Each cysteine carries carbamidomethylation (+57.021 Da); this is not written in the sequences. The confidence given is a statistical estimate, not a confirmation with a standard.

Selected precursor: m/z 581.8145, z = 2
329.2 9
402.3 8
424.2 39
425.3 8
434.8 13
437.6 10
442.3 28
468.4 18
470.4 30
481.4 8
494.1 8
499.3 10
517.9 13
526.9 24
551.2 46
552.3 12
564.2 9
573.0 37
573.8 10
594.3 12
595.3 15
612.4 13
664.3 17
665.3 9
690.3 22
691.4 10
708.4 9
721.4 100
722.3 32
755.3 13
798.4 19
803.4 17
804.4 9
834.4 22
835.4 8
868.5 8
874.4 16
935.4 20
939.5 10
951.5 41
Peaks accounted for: y7+ 721.4; y5+ 551.2; b5-H2O+ 424.2; precursor-H2O++ 573.0; y7+ iso1 722.3; b5+ 442.3; y8+ 834.4; y9+ 935.4; y9++ 468.4; y6+ 664.3; b7+ 612.4; y10++ 517.9; y5+ iso1 552.3; b7-H2O+ 594.3; b6+ 499.3; y6+ iso1 665.3; b4+ 329.2; b5-H2O+ iso1 425.3; y8+ iso1 835.4
Proposed peptide: GAVTIGIN(+0.98)GFGR (possible, 50%)

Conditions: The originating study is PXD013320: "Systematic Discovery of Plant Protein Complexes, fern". Source organism: Ceratopteris richardii. The sample: run type: fraction series; material: frond extract; extract: native extract, size exclusion chromatography. Protein digestion was performed with trypsin. Note that the instrument was Orbitrap Fusion. Low-resolution MS/MS; allow 0.5 m/z on fragment masses.